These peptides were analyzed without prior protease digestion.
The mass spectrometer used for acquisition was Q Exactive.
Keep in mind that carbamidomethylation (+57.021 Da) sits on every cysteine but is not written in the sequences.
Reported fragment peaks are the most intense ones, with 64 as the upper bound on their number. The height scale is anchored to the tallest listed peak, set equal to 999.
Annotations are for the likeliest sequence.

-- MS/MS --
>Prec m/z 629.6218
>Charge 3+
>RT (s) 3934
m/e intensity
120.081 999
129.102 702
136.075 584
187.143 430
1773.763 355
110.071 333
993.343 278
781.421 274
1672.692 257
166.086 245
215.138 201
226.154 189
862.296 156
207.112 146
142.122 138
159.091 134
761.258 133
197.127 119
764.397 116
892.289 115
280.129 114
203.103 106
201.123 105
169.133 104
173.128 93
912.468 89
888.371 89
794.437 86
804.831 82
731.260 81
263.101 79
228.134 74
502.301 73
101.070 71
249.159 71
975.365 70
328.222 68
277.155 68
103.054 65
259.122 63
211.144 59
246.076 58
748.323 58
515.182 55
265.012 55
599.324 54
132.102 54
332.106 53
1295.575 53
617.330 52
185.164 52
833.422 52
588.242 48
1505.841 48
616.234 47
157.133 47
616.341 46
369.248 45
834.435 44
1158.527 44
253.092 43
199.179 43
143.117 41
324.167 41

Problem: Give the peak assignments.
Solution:
110.071 → Imm-H
120.081 → Imm-F
136.075 → Imm-Y
166.086 → y1
187.143 → a2
197.127 → b2-H2O
215.138 → b2
226.154 → PK internal
228.134 → LN internal
249.159 → YL-CO internal
253.092 → HD internal
263.101 → y2-NH3
277.155 → YL internal
280.129 → y2
332.106 → TDD internal
502.301 → PKYL internal
616.341 → PKYLN internal
764.397 → y6-NH3
781.421 → y6
912.468 → y7
1158.527 → y9
1295.575 → y10
1672.692 → y13
1773.763 → y14

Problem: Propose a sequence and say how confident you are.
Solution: ITDDFHDMMPKYLNF, probability 99%

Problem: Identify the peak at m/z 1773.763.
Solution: m/z 1773.763 is y14: the last 14 residues (TDDFHDMMPKYLNF), charge 1+.

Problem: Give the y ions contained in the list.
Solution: y1, y2, y6, y7, y9, y10, y13 and y14.

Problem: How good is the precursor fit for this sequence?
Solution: The computed m/z is 629.6199; the error is therefore +3.0 ppm.

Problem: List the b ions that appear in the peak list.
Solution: b2.